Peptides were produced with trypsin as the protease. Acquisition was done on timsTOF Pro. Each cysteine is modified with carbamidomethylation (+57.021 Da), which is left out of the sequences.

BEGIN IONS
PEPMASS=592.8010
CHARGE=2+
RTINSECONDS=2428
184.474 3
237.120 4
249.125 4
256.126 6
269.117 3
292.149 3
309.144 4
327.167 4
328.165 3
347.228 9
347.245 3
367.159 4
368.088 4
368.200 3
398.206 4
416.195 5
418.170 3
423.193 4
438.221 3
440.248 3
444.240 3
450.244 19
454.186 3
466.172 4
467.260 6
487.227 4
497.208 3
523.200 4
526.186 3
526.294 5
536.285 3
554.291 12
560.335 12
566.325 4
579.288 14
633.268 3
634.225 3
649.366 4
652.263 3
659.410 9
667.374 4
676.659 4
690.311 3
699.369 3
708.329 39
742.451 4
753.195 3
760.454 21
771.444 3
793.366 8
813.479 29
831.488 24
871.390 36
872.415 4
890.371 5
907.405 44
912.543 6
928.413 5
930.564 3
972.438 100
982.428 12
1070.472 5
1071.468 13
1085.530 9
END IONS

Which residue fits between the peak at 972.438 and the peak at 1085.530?
The distance between the peaks is 113.092, which fits the residue mass of leucine or isoleucine (L/I), 113.084.

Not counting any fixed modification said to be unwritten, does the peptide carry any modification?
No, none.

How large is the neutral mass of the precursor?
(m/z − 1.00728) × 2 = 1183.587 Da.

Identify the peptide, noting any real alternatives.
{"VITYEEFQR": "99%"}

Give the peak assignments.
m/z 972.44: y7
m/z 708.33: y5
m/z 871.39: y6
m/z 450.24: y3
m/z 579.29: y4
m/z 1085.53: y8
m/z 523.20: int TYEE
m/z 690.31: y5-H2O

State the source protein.
Tubulin polymerization-promoting protein family member 3 (LOC118936601, A0A8K9V7L2, Oncorhynchus mykiss), residues 69 to 77; the same sequence is also encoded elsewhere (other genes: 3).

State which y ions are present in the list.
y3, y4, y5, y6, y7 and y8.

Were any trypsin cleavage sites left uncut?
No missed sites.

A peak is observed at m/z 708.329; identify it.
m/z 708.329: y5, the last 5 residues (EEFQR), charge 1+.